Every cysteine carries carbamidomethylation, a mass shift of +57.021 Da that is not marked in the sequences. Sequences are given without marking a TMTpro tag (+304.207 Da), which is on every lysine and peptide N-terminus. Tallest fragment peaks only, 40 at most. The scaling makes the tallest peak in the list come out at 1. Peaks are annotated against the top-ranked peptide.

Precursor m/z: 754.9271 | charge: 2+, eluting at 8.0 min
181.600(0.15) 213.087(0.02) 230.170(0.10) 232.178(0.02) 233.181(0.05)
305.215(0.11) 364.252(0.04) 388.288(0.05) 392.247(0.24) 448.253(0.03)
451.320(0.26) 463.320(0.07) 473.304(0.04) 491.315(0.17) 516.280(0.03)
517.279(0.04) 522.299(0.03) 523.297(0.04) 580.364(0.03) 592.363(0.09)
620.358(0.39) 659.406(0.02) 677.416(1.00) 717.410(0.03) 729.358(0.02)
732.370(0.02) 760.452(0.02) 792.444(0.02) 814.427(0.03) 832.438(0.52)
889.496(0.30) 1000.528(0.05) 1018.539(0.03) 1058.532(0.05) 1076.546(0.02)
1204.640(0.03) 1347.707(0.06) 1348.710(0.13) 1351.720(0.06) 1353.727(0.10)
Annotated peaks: [(451.320, "y1"), (580.364, "y2"), (677.416, "y3"), (792.444, "y4"), (889.496, "y5"), (1018.539, "y6"), (392.247, "b1"), (491.315, "b2"), (620.358, "b3"), (717.410, "b4"), (832.438, "b5"), (1058.532, "b7"), (659.406, "y3-H2O"), (1000.528, "y6-H2O"), (473.304, "b2-H2O"), (814.427, "b5-H2O"), (364.252, "a1"), (463.320, "a2"), (592.363, "a3"), (213.087, "int PD"), (305.215, "tag ion")]
Likeliest peptide: SVEPDPEK
Estimated confidence: firm, 99%
PTMs: only the fixed ones; Elemental formula: C54[13C]14H111N11[15N]4O22; Calculated mass: 1507.8379 Da; Backbone bonds with an ion: 7 of 7; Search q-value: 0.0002; Protein: NADH dehydrogenase [ubiquinone] 1 beta subcomplex subunit 7 (Ndufb7, Q9CR61); Taxon: Mus musculus; Specificity: one end was not made by the enzyme

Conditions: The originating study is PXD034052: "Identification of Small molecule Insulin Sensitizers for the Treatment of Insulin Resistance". The specimen is from Mus musculus. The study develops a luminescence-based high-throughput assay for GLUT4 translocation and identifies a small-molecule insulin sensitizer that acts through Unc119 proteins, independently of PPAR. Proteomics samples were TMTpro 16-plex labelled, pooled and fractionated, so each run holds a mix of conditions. Sample conditions: multiplex: pooled TMTpro-16plex channels of mixed experimental conditions. The peptides come from proteins digested with trypsin. Mass spectrometer: Orbitrap Eclipse. Fragmentation method: HCD.